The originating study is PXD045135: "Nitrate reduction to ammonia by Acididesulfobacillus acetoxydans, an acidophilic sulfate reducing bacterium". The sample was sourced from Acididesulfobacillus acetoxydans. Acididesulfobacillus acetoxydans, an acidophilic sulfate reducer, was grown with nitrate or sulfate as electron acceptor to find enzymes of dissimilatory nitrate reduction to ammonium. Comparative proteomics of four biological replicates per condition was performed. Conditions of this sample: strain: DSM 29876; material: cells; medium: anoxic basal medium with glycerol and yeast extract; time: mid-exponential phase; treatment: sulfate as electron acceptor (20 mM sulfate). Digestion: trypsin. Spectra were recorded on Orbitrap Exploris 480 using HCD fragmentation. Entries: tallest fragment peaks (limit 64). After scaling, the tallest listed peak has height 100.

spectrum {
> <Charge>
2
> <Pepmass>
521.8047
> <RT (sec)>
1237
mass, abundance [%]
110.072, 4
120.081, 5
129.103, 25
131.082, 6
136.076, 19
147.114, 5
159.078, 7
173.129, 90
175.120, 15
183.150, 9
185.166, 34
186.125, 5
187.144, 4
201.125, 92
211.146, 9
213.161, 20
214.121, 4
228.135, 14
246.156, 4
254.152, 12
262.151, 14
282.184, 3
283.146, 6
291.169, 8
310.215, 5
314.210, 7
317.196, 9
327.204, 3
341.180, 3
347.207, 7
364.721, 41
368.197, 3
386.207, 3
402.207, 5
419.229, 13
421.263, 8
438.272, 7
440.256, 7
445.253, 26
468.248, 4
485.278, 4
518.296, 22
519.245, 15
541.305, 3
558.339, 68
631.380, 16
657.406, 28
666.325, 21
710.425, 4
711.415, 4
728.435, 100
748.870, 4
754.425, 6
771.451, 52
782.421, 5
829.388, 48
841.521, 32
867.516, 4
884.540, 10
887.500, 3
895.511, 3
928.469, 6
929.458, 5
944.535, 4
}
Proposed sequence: GTLNVLQAAR
Assignment confidence: 99%
Modified residues: none
Molecular formula: C44H79N15O14
Error: +1.7 ppm
Share of listed intensity explained: 26%
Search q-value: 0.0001
Protein: NAD dependent epimerase/dehydratase, LLPSF_EDH_00030 family (DEACI_2051, A0A8S0Y0I8)
Protein positions: 154-163
Measured neutral mass: 1041.595 Da
Order not fixed by the main ion series: G1-T2
Peaks accounted for: 131.082 [a2]; 159.078 [b2]; 175.120 [y1]; 246.156 [y2]; 254.152 [b3-H2O]; 317.196 [y3]; 327.204 [LNV internal]; 368.197 [b4-H2O]; 386.207 [b4]; 445.253 [y4]; 468.248 [b5-NH3]; 485.278 [b5]; 541.305 [y5-NH3]; 558.339 [y5]; 657.406 [y6]; 754.425 [y7-NH3]; 771.451 [y7]; 867.516 [y8-NH3]; 884.540 [y8]
Looks chimeric with: TVLPLVQSGK (2+, m/z 521.32): 147.114 [y1]; 201.125 [b2]; 291.169 [y3]; 314.210 [b3]; 419.229 [y4]; 518.296 [y5]; 631.380 [y6]; 728.435 [y7]; 841.521 [y8]